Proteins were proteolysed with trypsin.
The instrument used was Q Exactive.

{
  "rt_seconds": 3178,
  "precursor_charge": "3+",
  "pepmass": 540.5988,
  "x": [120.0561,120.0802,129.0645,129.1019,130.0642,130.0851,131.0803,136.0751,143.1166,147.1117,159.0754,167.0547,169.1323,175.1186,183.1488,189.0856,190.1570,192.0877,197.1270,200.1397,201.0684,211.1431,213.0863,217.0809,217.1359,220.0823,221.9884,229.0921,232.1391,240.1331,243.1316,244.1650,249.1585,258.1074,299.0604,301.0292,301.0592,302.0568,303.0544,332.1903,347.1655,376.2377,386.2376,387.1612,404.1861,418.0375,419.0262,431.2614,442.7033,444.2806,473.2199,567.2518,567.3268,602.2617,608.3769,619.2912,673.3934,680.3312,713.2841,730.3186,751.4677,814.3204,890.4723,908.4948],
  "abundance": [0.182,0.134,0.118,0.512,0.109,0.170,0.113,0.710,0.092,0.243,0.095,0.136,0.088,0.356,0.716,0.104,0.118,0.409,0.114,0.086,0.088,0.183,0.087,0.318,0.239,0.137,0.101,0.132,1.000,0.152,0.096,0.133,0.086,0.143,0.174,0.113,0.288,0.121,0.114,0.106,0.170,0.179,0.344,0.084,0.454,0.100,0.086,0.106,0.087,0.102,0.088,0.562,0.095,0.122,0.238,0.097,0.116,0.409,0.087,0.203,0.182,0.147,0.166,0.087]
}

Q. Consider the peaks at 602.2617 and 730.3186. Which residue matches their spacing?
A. That is a gap of 128.0569, so it matches glutamine (Q) (residue mass 128.0586).

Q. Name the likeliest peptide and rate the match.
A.
1. MLNNEQPIIYGN(+0.98)GR (very high, 99%)

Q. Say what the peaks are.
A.
| m/z | ion |
|---|---|
| 136.0751 | imm Y |
| 175.1186 | y1 |
| 217.1359 | a2 |
| 232.1391 | y2 |
| 347.1655 | y3 |
| 387.1612 | y4-17 |
| 404.1861 | y4 |
| 473.2199 | b4 |
| 567.2518 | y5 |
| 602.2617 | b5 |
| 680.3312 | y6 |
| 713.2841 | b6-17 |
| 730.3186 | b6 |
| 890.4723 | y8 |

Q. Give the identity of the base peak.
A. m/z 232.1391 is y2: the last 2 residues (GR), charge 1+.

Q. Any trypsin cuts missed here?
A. No missed cleavages.

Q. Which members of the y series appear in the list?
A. y1, y2, y3, y4, y5, y6 and y8.